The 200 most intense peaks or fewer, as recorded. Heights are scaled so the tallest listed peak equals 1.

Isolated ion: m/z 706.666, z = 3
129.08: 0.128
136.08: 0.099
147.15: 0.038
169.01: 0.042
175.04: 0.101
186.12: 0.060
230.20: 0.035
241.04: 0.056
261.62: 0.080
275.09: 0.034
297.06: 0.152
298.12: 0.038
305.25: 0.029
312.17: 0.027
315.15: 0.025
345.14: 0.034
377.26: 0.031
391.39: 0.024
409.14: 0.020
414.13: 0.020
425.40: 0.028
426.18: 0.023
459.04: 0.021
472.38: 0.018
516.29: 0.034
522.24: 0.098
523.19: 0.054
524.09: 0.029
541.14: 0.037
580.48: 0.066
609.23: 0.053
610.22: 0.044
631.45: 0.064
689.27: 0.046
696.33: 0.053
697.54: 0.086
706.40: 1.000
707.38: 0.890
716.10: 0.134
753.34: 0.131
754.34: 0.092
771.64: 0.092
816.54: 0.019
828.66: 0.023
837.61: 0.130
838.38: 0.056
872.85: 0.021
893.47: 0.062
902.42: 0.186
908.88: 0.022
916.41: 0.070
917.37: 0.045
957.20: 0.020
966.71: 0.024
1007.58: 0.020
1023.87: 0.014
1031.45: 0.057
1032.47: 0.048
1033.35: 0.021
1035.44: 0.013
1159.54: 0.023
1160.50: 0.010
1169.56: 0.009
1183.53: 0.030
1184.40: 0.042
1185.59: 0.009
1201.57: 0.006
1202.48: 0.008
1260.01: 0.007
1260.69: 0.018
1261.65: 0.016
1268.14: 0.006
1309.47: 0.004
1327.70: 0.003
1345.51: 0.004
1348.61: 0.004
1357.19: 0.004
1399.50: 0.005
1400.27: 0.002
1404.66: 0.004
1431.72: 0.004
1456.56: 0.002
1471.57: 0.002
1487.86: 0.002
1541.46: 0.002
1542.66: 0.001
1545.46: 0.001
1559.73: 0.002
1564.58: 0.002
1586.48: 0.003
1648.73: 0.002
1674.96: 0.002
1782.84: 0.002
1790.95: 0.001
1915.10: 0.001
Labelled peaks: 175.04 y1, 312.17 y2, 425.40 y3, 522.24 y4, 261.62 y4++, 609.23 y5, 305.25 y5++, 696.33 y6, 753.34 y7, 377.26 y7++, 916.41 y8, 1031.45 y9, 516.29 y9++, 1159.54 y10, 580.48 y10++, 1260.69 y11, 716.10 y13++, 1559.73 y14, 837.61 y15++, 902.42 y16++, 966.71 y17++, 315.15 b3, 1202.48 b11, 893.47 y16-H2O++, 169.01 b2-H2O, 297.06 b3-H2O, 541.14 b5-H2O, 1184.40 b11-H2O, 1348.61 b12-NH3, 1404.66 b13-H2O, 771.64 y14-H2O++ or y14-NH3++, 136.08 immonium Y, 917.37 y8 iso1, 1160.50 y10 iso1, 1185.59 b11-H2O iso1, 1261.65 y11 iso1
Best match: EGQEDQ[+0.9840]GLTKDYGSSPLHR (40%); alternatively EGQEDQGLTKDYGSSPLHR with an M+1 precursor (35%); alternatively none of these (25%)
Precursor neutral mass: 2116.976 Da

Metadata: Digestion was done with trypsin. Spectra were acquired by HCD fragmentation; the instrument was Orbitrap Fusion. Low-resolution MS/MS; allow 0.5 m/z on fragment masses.